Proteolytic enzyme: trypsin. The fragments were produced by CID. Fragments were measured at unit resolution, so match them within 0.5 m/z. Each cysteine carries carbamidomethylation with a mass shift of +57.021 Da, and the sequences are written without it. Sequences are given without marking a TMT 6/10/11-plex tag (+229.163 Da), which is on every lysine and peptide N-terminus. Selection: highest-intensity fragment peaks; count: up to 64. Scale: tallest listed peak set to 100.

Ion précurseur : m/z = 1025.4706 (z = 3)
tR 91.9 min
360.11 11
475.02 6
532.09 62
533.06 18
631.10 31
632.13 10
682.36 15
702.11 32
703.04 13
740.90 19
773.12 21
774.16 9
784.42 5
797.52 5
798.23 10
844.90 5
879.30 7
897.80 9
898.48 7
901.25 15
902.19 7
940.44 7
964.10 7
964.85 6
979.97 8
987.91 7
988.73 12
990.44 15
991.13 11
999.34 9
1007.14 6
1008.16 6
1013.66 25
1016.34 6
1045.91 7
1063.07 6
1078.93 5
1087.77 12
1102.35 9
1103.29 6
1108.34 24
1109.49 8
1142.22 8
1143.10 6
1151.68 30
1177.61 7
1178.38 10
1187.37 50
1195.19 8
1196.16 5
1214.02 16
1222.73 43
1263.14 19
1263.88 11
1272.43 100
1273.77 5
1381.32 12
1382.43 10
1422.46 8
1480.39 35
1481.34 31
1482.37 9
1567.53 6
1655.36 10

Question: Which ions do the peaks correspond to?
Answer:
| m/z | ion |
|---|---|
| 360.11 | y3 |
| 475.02 | y4 |
| 532.09 | y5 |
| 631.10 | y6 |
| 702.11 | y7 |
| 773.12 | y8 |
| 901.25 | y10 |
| 1102.35 | y13 |
| 798.23 | y18^2 |
| 940.44 | y20^2 |
| 879.30 | b5 |
| 1108.34 | b7 |
| 1195.19 | b8 |
| 1381.32 | b9 |
| 1480.39 | b10 |
| 740.90 | b10^2 |
| 1567.53 | b11 |
| 1087.77 | b18^2 |
| 1151.68 | b20^2 |
| 1187.37 | b21^2 |
| 1222.73 | b22^2 |
| 1272.43 | b23^2 |
| 897.80 | b14-H2O^2 |
| 1142.22 | b20-H2O^2 |
| 1263.14 | b23-H2O^2 |
| 1178.38 | b8-NH3 or b21-H2O^2 |
| 533.06 | y5 isotope |
| 632.13 | y6 isotope |
| 703.04 | y7 isotope |
| 774.16 | y8 isotope |
| 902.19 | y10 isotope |
| 1103.29 | y13 isotope |
| 1109.49 | b7 isotope |
| 1196.16 | b8 isotope |
| 1382.43 | b9 isotope |
| 1481.34 | b10 isotope |

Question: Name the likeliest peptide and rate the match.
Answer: LYDEETQSWVSSSACGGSGAAAVGDQGR
Reliability: very strong, 99%
Also possible: none

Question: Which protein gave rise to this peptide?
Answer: HECT domain E3 ubiquitin protein ligase 4 (Hectd4, E9Q2E4), residues 3223 to 3250.

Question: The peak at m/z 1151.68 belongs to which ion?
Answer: m/z 1151.68: b20^2, the first 20 residues (LYDEETQSWVSSSACGGSGA), charge 2+.

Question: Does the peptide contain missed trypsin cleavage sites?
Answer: It has none.